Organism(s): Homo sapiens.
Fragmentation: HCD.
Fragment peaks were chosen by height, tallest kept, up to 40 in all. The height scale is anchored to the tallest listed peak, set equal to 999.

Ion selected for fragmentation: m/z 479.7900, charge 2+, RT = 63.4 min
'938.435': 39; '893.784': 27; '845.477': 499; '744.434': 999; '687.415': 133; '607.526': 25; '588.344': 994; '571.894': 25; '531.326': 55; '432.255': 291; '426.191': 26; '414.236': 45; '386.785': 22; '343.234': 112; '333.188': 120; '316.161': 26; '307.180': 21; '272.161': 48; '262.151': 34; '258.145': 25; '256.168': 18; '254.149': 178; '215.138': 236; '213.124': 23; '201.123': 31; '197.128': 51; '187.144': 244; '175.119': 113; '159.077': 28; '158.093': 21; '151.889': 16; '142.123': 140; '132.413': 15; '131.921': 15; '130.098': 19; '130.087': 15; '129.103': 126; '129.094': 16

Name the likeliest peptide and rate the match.
ITGVGVVASR
Confidence: 90%

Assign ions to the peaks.
y1-NH3	158.093
TG internal	159.077
y1	175.119
a2	187.144
b2-H2O	197.128
b2	215.138
b3-H2O	254.149
VGV internal	256.168
TGV internal	258.145
y2	262.151
b3	272.161
y3-NH3	316.161
y3	333.188
y9-H2O++	414.236
y4	432.255
y5	531.326
y6	588.344
y7	687.415
y8	744.434
y9	845.477

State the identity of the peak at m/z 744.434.
m/z 744.434: y8, the last 8 residues (GVGVVASR), charge 1+.

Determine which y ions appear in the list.
y1, y2, y3, y4, y5, y6, y7, y8 and y9.

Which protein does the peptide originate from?
Multivesicular body subunit 12B (MVB12B, Q9H7P6), residues 50 to 59.